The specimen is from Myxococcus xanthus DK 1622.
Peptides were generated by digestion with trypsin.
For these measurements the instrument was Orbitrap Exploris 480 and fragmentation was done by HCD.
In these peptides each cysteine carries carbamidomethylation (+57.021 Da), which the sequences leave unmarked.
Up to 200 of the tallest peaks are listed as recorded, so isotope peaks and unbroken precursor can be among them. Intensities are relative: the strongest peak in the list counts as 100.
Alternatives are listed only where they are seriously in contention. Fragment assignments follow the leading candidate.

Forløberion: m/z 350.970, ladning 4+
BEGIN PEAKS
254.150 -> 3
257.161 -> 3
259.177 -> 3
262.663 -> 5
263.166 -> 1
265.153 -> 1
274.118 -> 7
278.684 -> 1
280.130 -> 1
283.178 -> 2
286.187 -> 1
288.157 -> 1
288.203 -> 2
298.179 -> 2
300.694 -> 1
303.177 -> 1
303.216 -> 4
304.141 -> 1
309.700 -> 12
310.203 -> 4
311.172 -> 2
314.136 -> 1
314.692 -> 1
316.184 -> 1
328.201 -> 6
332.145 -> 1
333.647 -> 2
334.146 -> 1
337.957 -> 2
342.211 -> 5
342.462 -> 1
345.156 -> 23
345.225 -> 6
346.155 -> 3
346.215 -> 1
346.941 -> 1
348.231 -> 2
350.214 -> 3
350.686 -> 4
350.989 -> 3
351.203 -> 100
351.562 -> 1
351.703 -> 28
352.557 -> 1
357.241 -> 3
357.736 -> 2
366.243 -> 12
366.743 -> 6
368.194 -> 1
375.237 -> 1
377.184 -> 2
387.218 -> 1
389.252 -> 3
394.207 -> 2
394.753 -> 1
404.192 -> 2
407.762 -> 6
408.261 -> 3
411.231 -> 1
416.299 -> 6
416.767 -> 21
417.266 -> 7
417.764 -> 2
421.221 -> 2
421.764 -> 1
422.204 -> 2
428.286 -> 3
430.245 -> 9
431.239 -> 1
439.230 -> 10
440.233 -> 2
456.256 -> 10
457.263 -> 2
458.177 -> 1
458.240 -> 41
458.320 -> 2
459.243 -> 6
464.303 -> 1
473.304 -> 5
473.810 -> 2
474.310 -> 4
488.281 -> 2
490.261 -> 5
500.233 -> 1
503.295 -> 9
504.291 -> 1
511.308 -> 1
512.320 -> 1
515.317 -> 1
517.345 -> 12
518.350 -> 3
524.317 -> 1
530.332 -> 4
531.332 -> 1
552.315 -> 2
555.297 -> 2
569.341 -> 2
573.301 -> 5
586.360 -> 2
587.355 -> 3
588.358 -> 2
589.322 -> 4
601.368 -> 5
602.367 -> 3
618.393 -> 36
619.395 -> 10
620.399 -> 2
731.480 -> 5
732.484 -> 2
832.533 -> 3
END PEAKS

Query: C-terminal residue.
R, that is, arginine.

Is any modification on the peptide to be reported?
No.

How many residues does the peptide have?
Number of residues: 12.

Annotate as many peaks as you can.
y5 = 618.39 | y7^2 = 416.77 | y6^2 = 366.24 | y4 = 517.35 | y5^2 = 309.70 | b4 = 456.26 | b4-NH3 = 439.23 | y5 iso1 = 619.40 | y7^2 iso1 = 417.27 | b3 = 328.20 | y7-H2O^2 = 407.76 | y3 = 416.30 | y6^2 iso1 = 366.74 | y8^2 = 473.30 | y6 = 731.48 | y5-NH3 = 601.37 | y2 = 303.22 | y5^2 iso1 = 310.20 | y6-H2O^2 = 357.24 | b2 = 257.16 | y4 iso1 = 518.35 | y4^2 = 259.18 | y5-NH3 iso1 = 602.37 | y7 = 832.53 | y7-H2O^2 iso1 = 408.26 | b5-NH3 = 552.32 | b3-NH3 = 311.17 | b4 iso1 = 457.26 | b4-NH3 iso1 = 440.23 | y7^2 iso2 = 417.76 | y8^2 iso1 = 473.81 | y5 iso2 = 620.40 | y6 iso1 = 732.48 | b5 = 569.34 | internal TLT-H2O = 298.18 | internal TLT = 316.18 | y5-H2O^2 = 300.69 | y8-H2O^2 = 464.30 | y2-NH3 = 286.19

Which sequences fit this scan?
KQAQITLTTIKR
Probability correct: 99%
Lower-ranked matches: none close